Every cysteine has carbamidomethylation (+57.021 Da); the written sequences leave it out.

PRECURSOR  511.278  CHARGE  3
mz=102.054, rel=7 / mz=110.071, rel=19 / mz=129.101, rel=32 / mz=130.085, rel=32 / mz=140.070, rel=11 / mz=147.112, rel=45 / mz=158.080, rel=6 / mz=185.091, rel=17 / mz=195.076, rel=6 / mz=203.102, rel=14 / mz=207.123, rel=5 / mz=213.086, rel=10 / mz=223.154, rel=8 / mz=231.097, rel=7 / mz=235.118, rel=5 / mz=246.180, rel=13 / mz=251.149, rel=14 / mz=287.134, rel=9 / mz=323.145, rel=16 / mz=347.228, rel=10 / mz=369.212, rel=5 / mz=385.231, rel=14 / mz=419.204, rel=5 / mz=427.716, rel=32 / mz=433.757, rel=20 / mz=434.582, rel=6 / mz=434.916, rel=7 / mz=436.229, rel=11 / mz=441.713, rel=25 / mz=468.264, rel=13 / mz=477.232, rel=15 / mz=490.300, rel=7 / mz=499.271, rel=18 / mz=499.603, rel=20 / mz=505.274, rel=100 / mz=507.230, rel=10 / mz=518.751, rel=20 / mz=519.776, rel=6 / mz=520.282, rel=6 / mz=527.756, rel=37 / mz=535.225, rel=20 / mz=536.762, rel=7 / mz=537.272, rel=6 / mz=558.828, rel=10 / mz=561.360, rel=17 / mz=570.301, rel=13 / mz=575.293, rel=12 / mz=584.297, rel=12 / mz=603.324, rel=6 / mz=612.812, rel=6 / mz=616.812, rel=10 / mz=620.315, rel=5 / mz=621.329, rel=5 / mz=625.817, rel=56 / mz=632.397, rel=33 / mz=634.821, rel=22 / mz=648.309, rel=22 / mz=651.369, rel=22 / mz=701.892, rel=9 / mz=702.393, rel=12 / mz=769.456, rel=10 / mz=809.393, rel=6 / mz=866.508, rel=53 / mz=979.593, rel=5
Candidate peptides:
- ETGQHLPHATITVK 99%
Molecular formula: C67H110N20O21 | Explained intensity: 72% | Bonds covered: 12 of 13 | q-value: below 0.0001 | Neutral mass: 1530.812 Da | Order taken from the database: G3-Q4
Annotated peaks: 147.112 = y1 +K, 246.180 = y2 +V, 347.228 = y3 +T, 561.360 = y5 +TI, 632.397 = y6 +A, 769.456 = y7 +H, 385.231 = y7^2, 866.508 = y8 +P, 433.757 = y8^2, 979.593 = y9 +L, 490.300 = y9^2, 558.828 = y10^2 +H, 651.369 = y12^2 +GQ, 434.582 = y12^3, 701.892 = y13^2 +T, 468.264 = y13^3, 231.097 = b2 +ET, 536.762 = b10^2, 129.101 = y1-H2O, 130.085 = y1-NH3, 213.086 = b2-H2O, 535.225 = b5-H2O, 648.309 = b6-H2O, 441.713 = b8-H2O^2, 477.232 = b9-H2O^2, 527.756 = b10-H2O^2, 584.297 = b11-H2O^2, 634.821 = b12-H2O^2, 102.054 = a1, 203.102 = a2, 505.274 = precursor-H2O^3, 207.123 = internal PH-CO, 223.154 = internal HL-CO, 235.118 = internal PH, 251.149 = internal HL, 287.134 = internal TGQ, 323.145 = internal GQH, 436.229 = internal GQHL, 110.071 = Imm-H, 434.916 = y12^3 iso1, 702.393 = y13^2 iso1

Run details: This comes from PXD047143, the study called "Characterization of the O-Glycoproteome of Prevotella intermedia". Organism(s): Prevotella intermedia ATCC 25611 = DSM 20706. The peptides come from proteins digested with trypsin. Run on Orbitrap Fusion Lumos.